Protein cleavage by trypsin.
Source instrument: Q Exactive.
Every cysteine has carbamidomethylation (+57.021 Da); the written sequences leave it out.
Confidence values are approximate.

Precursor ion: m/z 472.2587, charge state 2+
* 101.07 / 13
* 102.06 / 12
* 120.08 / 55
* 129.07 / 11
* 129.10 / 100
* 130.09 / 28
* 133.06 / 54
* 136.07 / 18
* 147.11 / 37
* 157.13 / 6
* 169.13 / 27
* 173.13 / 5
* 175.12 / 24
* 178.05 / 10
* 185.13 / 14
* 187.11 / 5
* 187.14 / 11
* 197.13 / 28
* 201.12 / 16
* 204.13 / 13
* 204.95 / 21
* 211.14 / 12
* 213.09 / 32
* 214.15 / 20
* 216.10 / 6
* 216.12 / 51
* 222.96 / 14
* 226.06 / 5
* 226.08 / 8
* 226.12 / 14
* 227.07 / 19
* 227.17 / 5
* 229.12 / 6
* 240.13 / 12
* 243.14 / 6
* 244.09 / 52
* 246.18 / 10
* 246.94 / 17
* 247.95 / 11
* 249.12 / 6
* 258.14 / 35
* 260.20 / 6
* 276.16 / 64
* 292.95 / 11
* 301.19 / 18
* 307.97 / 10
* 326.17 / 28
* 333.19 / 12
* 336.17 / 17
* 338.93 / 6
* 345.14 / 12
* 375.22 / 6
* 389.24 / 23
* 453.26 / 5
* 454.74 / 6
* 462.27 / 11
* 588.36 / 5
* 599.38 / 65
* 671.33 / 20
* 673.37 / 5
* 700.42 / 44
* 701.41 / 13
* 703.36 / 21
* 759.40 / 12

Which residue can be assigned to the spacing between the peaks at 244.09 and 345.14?
Peak-to-peak difference 101.05; matches threonine (T), residue mass 101.05.

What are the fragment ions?
147.11 -> y1 +K, 276.16 -> y2 +E, 389.24 -> y3 +L, 599.38 -> y5 +PL, 700.42 -> y6 +T, 244.09 -> b2 +DQ, 345.14 -> b3 +T, 129.10 -> y1-H2O, 130.09 -> y1-NH3, 258.14 -> y2-H2O, 226.08 -> b2-H2O, 227.07 -> b2-NH3, 216.10 -> a2, 101.07 -> imm. Q, 102.06 -> imm. E

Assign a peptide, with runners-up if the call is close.
DQTPLLEK - 98%

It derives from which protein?
Probable inactive metalloprotease YmfF (ymfF, O31764), residues 104 to 111.